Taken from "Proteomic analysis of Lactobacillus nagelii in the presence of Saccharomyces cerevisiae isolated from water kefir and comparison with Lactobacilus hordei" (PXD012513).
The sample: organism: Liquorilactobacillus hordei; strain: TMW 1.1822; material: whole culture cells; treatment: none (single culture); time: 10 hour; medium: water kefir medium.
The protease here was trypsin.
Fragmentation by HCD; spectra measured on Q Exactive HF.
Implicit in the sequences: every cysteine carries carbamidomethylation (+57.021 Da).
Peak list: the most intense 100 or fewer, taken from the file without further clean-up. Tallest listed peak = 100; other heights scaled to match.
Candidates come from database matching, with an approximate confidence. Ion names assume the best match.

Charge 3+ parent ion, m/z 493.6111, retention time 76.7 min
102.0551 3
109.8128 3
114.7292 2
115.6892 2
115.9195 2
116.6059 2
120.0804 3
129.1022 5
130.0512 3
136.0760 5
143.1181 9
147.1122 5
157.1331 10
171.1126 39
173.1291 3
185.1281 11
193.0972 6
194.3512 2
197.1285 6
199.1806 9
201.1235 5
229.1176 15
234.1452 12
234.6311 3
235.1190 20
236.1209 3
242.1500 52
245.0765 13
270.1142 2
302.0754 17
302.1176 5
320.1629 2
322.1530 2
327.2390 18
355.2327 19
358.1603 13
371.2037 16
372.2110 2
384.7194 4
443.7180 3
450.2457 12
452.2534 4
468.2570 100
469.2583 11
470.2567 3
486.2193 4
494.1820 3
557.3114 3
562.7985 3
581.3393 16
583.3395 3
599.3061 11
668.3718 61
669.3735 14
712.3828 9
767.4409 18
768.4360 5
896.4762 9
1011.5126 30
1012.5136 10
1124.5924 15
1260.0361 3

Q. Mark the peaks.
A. y4 = 468.26, y6 = 668.37, b3 = 242.15, b2 = 171.11, y9 = 1011.51, internal-PH = 235.12, b4 = 355.23, a4 = 327.24, y7 = 767.44, y3 = 371.20, y5 = 581.34, y10 = 1124.59, internal-ID = 229.12, y6 iso1 = 669.37, internal-DE = 245.08, internal-IDE = 358.16, y2 = 234.15, y4-18 = 450.25, internal-AI = 185.13, y4 iso1 = 469.26, internal-AI-28 = 157.13, y9 iso1 = 1012.51, y8 = 896.48, b7 = 712.38, a2 = 143.12, y1-18 = 129.10, internal-SL = 201.12, y1 = 147.11, internal-PH iso1 = 236.12, E immonium = 102.06, y4(2+) = 234.63, b6 = 583.34, y10(2+) = 562.80, internal-SL-28 = 173.13, internal-PHS = 322.15

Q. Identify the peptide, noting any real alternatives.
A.
  LGAIIDEVSLPHSK (confident)

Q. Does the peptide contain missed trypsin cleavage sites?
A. Missed cleavages: none.

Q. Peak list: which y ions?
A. y1, y2, y3, y4, y5, y6, y7, y8, y9 and y10.